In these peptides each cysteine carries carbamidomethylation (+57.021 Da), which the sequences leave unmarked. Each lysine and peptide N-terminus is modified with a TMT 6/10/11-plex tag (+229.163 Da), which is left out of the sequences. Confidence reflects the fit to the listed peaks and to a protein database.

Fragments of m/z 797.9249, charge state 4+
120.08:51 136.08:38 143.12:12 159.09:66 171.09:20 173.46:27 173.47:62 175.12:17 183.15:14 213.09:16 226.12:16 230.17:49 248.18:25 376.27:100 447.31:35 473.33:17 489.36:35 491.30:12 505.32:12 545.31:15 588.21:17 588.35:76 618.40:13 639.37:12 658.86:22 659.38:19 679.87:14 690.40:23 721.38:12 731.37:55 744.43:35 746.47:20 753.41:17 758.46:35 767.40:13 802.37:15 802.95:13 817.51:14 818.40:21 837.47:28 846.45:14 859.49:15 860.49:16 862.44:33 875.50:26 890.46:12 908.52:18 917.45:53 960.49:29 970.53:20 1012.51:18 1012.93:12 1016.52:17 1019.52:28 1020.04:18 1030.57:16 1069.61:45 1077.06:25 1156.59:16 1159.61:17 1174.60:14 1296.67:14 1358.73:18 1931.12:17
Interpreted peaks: 376.27 [y1]; 489.36 [y2]; 618.40 [y3]; 746.47 [y4]; 875.50 [y5]; 1358.73 [y10]; 679.87 [y10^2]; 753.41 [y11^2]; 758.46 [b5]; 970.53 [b7]; 1069.61 [b8]; 120.08 [immonium F]; 159.09 [immonium W]; 230.17 [cleaved tag]
Likeliest peptide: LSITNPDVWEGIEFPSEAVEQELK, highly likely, 90%
Mods: only the fixed ones | Chemical formula: C139[13C]8H228N30[15N]2O46 | Precursor mass error: +0.3 ppm | Share of listed intensity explained: 31% | Bond coverage: 10 of 23 | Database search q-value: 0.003 | From protein: Eukaryotic translation initiation factor 2 subunit alpha (CTHT_0032740, G0S597) | Position in protein: 147-170 | Species: Chaetomium thermophilum | Residues the ladder does not order: L1-N5, P6-D7, W9-E13, P15-V19

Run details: Sample organism: Thermochaetoides thermophila. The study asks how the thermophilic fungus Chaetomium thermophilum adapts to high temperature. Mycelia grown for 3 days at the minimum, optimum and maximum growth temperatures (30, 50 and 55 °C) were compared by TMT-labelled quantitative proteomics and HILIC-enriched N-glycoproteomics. Sample details: strain: CGMCC 3.17990; material: mycelium; medium: CCM medium; time: 3 days growth; temperature: 30, 50 and 55 °C mixed in one TMT set; fraction: 12. Digestion protease: trypsin. Instrument: Q Exactive Plus, HCD.